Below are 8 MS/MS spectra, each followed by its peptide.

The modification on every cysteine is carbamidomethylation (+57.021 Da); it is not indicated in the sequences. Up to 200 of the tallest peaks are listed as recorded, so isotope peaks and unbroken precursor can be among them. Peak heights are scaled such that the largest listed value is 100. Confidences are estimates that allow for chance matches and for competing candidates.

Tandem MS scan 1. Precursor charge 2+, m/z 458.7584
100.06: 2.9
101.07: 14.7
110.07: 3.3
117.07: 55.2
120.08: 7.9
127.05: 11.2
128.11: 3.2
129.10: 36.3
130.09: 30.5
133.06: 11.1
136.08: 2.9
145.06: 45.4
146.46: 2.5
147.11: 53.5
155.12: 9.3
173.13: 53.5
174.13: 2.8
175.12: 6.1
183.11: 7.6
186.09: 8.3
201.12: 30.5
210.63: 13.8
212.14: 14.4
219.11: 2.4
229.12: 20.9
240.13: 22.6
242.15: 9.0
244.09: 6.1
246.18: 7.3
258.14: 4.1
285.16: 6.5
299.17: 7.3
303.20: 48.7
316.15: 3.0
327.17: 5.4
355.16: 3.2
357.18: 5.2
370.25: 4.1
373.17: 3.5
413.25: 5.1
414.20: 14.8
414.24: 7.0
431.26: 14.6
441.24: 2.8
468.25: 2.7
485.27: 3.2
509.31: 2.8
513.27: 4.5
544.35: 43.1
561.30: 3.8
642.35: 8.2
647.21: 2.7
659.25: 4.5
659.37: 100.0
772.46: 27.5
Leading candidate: GSLDLQGVK
Confidence: secure, 99%
Lower-ranked matches: none in contention
Theoretical neutral mass: 915.5025 Da
Mass error: -0.3 ppm
Taxon: Cupriavidus necator
Ion assignments: y1 at 147.11 | y2 at 246.18 | y3 at 303.20 | y4 at 431.26 | y5 at 544.35 | y6 at 659.37 | y7 at 772.46 | b2 at 145.06 | b3 at 258.14 | b4 at 373.17 | y1-H2O at 129.10 | y1-NH3 at 130.09 | y4-H2O at 413.25 | y6-NH3 at 642.35 | b2-H2O at 127.05 | b3-H2O at 240.13 | b4-H2O at 355.16 | b5-H2O at 468.25 | a2 at 117.07 | internal-SL-CO at 173.13 | internal-SL-H2O at 183.11 | internal-QG at 186.09 | internal-SL at 201.12 | internal-LD at 229.12 | internal-LQ at 242.15 | internal-QGV at 285.16 | internal-LQG at 299.17 | internal-DLQ at 357.18 | internal-DLQG at 414.20 | imm. Q at 101.07 | internal-SL-CO M+1 at 174.13

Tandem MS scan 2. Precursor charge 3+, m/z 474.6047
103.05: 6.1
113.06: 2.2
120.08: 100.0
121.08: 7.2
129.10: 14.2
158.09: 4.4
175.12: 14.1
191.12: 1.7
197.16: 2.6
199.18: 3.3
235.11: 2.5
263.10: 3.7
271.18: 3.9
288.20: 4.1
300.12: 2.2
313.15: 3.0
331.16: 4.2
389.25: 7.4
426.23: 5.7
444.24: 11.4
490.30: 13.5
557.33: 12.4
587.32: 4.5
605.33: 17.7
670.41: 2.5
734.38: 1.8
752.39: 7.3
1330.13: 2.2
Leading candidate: SDKLIIFDTTLR
Confidence: secure, 99%
Lower-ranked matches: none in contention
Theoretical neutral mass: 1420.7926 Da
Mass error: -0.2 ppm
Taxon: Cupriavidus necator
Ion assignments: y1 at 175.12 | y2 at 288.20 | y3 at 389.25 | y4 at 490.30 | y5 at 605.33 | y6 at 752.39 | b3 at 331.16 | b4 at 444.24 | b5 at 557.33 | b6 at 670.41 | y1-NH3 at 158.09 | y2-NH3 at 271.18 | y5-H2O at 587.32 | y6-H2O at 734.38 | b3-H2O at 313.15 | b4-H2O at 426.23 | internal-FD-CO at 235.11 | internal-FD at 263.10 | imm. F at 120.08 | imm. F M+1 at 121.08

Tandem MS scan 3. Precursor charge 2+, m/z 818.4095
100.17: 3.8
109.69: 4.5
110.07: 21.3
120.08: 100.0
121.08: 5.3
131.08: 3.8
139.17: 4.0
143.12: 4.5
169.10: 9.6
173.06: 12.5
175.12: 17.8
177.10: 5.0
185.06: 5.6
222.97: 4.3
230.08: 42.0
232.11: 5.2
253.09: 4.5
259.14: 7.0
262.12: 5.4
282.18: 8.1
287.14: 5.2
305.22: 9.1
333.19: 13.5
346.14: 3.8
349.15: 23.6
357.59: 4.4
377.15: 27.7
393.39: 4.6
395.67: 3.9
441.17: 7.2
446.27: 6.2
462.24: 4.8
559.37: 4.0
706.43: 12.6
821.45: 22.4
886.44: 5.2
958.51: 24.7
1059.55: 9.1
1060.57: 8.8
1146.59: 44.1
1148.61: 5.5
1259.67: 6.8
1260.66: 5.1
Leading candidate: DGGFISTHDFLIASR
Confidence: secure, 99%
Lower-ranked matches: none in contention
Theoretical neutral mass: 1634.8053 Da
Mass error: -0.5 ppm
Taxon: Cupriavidus necator
Ion assignments: y1 at 175.12 | y3 at 333.19 | y4 at 446.27 | y5 at 559.37 | y6 at 706.43 | y7 at 821.45 | y8 at 958.51 | y9 at 1059.55 | y10 at 1146.59 | y11 at 1259.67 | b2 at 173.06 | b3 at 230.08 | b4 at 377.15 | a4 at 349.15 | internal-HD at 253.09 | internal-GGF at 262.12 | internal-STHD at 441.17 | imm. H at 110.07 | imm. F at 120.08 | imm. F M+1 at 121.08

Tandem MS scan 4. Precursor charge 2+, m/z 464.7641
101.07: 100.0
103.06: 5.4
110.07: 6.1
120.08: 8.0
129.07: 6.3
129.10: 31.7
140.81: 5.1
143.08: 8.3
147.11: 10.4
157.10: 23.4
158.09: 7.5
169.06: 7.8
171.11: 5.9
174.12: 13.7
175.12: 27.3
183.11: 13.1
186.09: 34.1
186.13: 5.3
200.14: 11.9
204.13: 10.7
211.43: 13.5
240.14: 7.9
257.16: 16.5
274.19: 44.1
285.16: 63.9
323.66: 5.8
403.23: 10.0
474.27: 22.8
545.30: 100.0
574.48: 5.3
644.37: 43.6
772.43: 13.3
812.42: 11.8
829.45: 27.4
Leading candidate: VGQVAAEVR
Confidence: secure, 99%
Lower-ranked matches: none in contention
Theoretical neutral mass: 927.5138 Da
Mass error: -0.1 ppm
Taxon: Cupriavidus necator
Ion assignments: y1 at 175.12 | y2 at 274.19 | y3 at 403.23 | y4 at 474.27 | y5 at 545.30 | y6 at 644.37 | y7 at 772.43 | y8 at 829.45 | b2 at 157.10 | b3 at 285.16 | y1-NH3 at 158.09 | y8-NH3 at 812.42 | a2 at 129.10 | a3 at 257.16 | internal-AA at 143.08 | internal-VA at 171.11 | internal-GQ at 186.09 | imm. Q at 101.07

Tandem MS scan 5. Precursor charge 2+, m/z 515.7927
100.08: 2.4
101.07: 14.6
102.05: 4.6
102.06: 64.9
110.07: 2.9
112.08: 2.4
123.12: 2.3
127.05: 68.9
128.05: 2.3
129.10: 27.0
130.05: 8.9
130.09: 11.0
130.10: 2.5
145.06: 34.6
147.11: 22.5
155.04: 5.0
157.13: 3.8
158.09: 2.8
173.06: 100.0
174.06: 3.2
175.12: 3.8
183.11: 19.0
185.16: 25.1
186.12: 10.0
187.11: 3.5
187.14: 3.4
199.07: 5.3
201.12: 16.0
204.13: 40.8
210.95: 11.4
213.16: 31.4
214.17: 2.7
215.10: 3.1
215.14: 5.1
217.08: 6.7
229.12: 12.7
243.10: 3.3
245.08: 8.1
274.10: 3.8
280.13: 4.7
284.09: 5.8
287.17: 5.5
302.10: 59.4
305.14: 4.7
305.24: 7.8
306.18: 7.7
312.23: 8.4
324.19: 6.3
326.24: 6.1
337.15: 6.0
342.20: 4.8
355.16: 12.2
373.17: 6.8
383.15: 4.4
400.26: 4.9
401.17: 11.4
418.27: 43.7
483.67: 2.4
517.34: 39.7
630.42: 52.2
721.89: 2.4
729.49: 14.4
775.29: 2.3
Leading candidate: GDEVIVLTGK
Confidence: secure, 99%
Lower-ranked matches: none in contention
Theoretical neutral mass: 1029.5706 Da
Mass error: +0.2 ppm
Taxon: Cupriavidus necator
Ion assignments: y1 at 147.11 | y2 at 204.13 | y4 at 418.27 | y6 at 630.42 | y7 at 729.49 | b2 at 173.06 | b3 at 302.10 | b4 at 401.17 | y1-H2O at 129.10 | y1-NH3 at 130.09 | y2-H2O at 186.12 | y2-NH3 at 187.11 | y3-H2O at 287.17 | y4-H2O at 400.26 | b2-H2O at 155.04 | b3-H2O at 284.09 | b4-H2O at 383.15 | a2 at 145.06 | a3 at 274.10 | a4 at 373.17 | internal-VI-CO at 185.16 | internal-LT-CO at 187.14 | internal-EV-CO at 201.12 | internal-VI at 213.16 | internal-LT at 215.14 | internal-DE-CO at 217.08 | internal-EV at 229.12 | internal-DE at 245.08 | internal-VIV at 312.23 | internal-EVI-H2O at 324.19 | internal-IVL at 326.24 | internal-EVI at 342.20 | imm. E at 102.06 | b2 M+1 at 174.06 | internal-VI M+1 at 214.17

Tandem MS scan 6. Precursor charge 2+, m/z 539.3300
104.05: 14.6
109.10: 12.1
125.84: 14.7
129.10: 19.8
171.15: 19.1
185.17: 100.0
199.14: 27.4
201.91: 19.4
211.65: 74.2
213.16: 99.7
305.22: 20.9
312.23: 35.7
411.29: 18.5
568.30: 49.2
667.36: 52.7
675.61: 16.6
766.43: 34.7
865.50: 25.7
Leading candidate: LVVVVGHGAAR
Confidence: probable, 90%
Lower-ranked matches: none in contention
Theoretical neutral mass: 1076.6455 Da
Mass error: -0.0 ppm
Taxon: Cupriavidus necator
Ion assignments: y6 at 568.30 | y7 at 667.36 | y8 at 766.43 | y9 at 865.50 | b2 at 213.16 | b3 at 312.23 | a2 at 185.17 | internal-VV-CO at 171.15 | internal-VV at 199.14

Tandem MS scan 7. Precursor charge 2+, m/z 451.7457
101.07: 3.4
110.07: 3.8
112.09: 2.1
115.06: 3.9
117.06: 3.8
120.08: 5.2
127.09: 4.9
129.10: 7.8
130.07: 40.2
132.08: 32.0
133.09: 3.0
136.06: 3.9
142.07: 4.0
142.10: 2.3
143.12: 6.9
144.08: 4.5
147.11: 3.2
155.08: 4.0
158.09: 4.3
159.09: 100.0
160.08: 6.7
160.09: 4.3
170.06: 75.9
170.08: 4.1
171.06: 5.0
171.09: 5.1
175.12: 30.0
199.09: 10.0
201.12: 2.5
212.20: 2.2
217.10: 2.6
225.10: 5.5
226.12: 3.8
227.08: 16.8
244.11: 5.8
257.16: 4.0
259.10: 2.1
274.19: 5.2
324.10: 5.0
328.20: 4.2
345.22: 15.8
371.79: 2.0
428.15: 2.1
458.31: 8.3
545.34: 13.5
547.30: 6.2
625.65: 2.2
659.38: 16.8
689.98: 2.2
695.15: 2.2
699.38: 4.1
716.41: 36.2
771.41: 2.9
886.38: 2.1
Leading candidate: WGNSLAVR
Confidence: secure, 99%
Lower-ranked matches: none in contention
Theoretical neutral mass: 901.4770 Da
Mass error: -0.2 ppm
Taxon: Cupriavidus necator
Ion assignments: y1 at 175.12 | y2 at 274.19 | y3 at 345.22 | y4 at 458.31 | y5 at 545.34 | y6 at 659.38 | y7 at 716.41 | b2 at 244.11 | y1-NH3 at 158.09 | y2-NH3 at 257.16 | y3-NH3 at 328.20 | y7-NH3 at 699.38 | b4-NH3 at 428.15 | internal-SL at 201.12 | internal-GNS at 259.10 | imm. R-NH3 at 112.09 | imm. W at 159.09 | imm. W M+1 at 160.09

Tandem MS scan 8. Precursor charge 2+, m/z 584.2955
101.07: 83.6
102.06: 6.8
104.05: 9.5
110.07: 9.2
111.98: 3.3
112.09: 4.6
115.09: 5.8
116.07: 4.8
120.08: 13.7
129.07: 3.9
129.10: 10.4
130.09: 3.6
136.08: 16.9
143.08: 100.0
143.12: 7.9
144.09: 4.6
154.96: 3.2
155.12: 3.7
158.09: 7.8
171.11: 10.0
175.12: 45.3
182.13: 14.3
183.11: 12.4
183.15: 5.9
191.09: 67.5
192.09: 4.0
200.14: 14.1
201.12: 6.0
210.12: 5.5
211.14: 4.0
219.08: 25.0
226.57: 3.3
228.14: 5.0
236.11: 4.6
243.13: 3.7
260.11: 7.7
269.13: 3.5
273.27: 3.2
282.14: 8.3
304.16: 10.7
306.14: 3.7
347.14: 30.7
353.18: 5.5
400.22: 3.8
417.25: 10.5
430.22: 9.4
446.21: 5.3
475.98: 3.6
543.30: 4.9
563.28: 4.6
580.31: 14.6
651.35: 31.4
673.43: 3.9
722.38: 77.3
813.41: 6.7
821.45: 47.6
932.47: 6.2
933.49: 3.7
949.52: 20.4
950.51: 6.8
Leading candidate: SMQVAAYLER
Confidence: secure, 99%
Lower-ranked matches: none in contention
Theoretical neutral mass: 1166.5754 Da
Mass error: +0.9 ppm
Taxon: Cupriavidus necator
Ion assignments: y1 at 175.12 | y2 at 304.16 | y3 at 417.25 | y4 at 580.31 | y5 at 651.35 | y6 at 722.38 | y7 at 821.45 | y8 at 949.52 | b2 at 219.08 | b3 at 347.14 | b4 at 446.21 | y1-NH3 at 158.09 | y4-NH3 at 563.28 | y6-NH3++ at 353.18 | a2 at 191.09 | internal-AA-CO at 115.09 | internal-AA at 143.08 | internal-VA-CO at 143.12 | internal-VA at 171.11 | internal-QV-CO at 200.14 | internal-QV at 228.14 | internal-LE at 243.13 | internal-MQ at 260.11 | internal-AAY at 306.14 | imm. Q at 101.07 | imm. E at 102.06 | imm. M at 104.05 | imm. R-NH3 at 112.09 | imm. Y at 136.08 | internal-AA M+1 at 144.09 | a2 M+1 at 192.09

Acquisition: Taxonomy: Cupriavidus necator H16. Enzyme: trypsin. The instrument used was Q Exactive HF. Multiply charged fragments may be listed at their singly charged m/z, since the data were charge-deconvoluted.